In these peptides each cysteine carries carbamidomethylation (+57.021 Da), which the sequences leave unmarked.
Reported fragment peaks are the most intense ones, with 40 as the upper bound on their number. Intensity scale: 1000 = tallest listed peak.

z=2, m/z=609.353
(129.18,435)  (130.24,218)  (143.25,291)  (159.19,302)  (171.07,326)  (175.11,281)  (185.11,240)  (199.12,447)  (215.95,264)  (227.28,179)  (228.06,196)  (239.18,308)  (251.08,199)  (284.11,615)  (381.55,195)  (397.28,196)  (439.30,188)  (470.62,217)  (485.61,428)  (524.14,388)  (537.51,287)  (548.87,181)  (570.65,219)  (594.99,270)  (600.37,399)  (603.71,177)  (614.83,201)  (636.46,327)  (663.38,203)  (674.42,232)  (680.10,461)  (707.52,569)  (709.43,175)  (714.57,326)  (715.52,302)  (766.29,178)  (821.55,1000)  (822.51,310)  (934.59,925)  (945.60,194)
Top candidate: VAILNANYIAR [99%]
Cleavages seen: 6 of 10 | Protein: Glycine dehydrogenase (decarboxylating) (gcvP, B7L0K8) | Location: 769-779 | Species: Methylorubrum extorquens | Observed mass: 1216.691 Da | Order not shown by the fragments: V1-A2, N7-A10
Peak assignments:
y7: 821.55
y8: 934.59
b3: 284.11
y6: 707.52
p-H2O²⁺: 600.37
y5: 636.46
b2: 171.07
y7 isotope: 822.51
a2: 143.25
y1: 175.11
b4: 397.28

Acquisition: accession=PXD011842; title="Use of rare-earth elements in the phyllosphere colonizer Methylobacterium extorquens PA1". Species: Methylorubrum extorquens PA1. Sample conditions: strain: PA1; material: bacterial cells. Cleavage enzyme: trypsin. Mass spectrometer Orbitrap Fusion, fragmentation HCD. Fragment masses are of low resolution, good to about 0.5 m/z.